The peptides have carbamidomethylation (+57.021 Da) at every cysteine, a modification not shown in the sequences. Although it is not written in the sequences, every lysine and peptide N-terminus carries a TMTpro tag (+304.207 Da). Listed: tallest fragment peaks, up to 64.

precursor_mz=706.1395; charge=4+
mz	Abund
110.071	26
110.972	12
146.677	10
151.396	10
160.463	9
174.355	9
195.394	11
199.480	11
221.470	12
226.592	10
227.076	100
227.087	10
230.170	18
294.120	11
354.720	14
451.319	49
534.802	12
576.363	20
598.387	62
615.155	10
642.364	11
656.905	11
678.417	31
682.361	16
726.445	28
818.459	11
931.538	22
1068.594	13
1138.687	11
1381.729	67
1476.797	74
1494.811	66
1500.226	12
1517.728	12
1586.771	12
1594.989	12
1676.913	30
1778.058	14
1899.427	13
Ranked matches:
1. EAIEALHPESLISCQLQFK (prob. 0.90)
Mods: only the fixed ones
Elemental formula: C114[13C]14H207N27[15N]4O37S
Theoretical neutral mass: 2820.5341 Da
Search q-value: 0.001
Measured neutral mass: 2820.529 Da
Peak assignments:
m/z 451.319: y1
m/z 598.387: y2
m/z 726.445: y3
m/z 818.459: b5
m/z 931.538: b6
m/z 1068.594: b7
m/z 534.802: b7(2+)
m/z 1381.729: b10
m/z 1494.811: b11
m/z 682.361: b10-H2O(2+)
m/z 1476.797: b11-H2O
m/z 1676.913: b13-H2O
m/z 110.071: Imm-H

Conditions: Species: Rattus norvegicus. Experimental condition: material: primary neurons. The digestion used trypsin. Acquisition instrument: Orbitrap Exploris 480. Charge deconvolution was applied to those fragments whose charge was readable.